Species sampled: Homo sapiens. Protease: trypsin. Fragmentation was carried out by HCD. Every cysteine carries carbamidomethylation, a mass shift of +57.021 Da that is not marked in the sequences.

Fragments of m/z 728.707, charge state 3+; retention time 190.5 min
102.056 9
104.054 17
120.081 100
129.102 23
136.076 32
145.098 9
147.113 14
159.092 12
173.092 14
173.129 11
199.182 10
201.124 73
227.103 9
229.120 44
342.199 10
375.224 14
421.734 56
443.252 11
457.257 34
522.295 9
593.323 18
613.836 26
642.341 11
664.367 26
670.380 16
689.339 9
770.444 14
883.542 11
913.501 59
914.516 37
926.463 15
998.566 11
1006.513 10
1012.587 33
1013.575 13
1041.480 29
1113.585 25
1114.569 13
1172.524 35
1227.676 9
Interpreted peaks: 120.081 = imm. F; 201.124 = internal-VE-CO; 913.501 = b8+; 421.734 = b7++; 229.120 = internal-VE; 1172.524 = y10+; 457.257 = b8++; 1012.587 = b9+; 1041.480 = y9+; 664.367 = y6+; 129.102 = y1-H2O+; 593.323 = y5+; 104.054 = imm. M; 926.463 = y8+; 147.113 = y1+; 375.224 = y3+; 522.295 = y4+; 102.056 = imm. E
Leading candidate: (+43.01)-ATKEQLKAVMDDFAAFVEK - very likely, 85%; else ATKEQLK(+43.01)AVMDDFAAFVEK - long shot, 10%
The peaks do not settle the modification site.
Theoretical neutral mass: 2183.0933 Da | Organism: Homo sapiens | Neutral mass: 2183.099 Da | Residues the ladder does not order: A1-K7, D12-F13, V17-E18